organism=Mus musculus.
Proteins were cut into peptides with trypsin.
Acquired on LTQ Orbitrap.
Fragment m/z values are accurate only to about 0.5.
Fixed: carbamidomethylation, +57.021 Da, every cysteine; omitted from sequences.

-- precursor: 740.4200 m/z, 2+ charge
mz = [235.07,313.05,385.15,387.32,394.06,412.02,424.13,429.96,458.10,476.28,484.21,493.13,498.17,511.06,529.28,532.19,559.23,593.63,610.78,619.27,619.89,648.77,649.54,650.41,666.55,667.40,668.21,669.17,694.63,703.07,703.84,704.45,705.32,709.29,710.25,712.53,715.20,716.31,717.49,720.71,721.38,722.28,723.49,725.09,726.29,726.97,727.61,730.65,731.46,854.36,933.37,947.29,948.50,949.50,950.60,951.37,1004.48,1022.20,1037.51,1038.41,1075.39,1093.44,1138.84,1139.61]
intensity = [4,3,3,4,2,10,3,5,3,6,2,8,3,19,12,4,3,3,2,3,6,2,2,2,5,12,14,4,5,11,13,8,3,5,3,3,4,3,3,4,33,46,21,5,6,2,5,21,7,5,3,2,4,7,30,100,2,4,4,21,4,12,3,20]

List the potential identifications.
#1 AAVVTSPPPTTAPHK[Label:13C(6)] (0.99)

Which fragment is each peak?
951.37 → y9
1038.41 → y10
1139.61 → y11
511.06 → b6-18 or y10-18^2+
529.28 → b6
1093.44 → b12
854.36 → y8
387.32 → y3
933.37 → y9-18
458.10 → y4
424.13 → b5-18
559.23 → y5
1004.48 → b11-18

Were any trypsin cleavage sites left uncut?
No missed cleavages.

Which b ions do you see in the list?
b6 and b12.

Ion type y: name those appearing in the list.
y3, y4, y5, y8, y9, y10 and y11.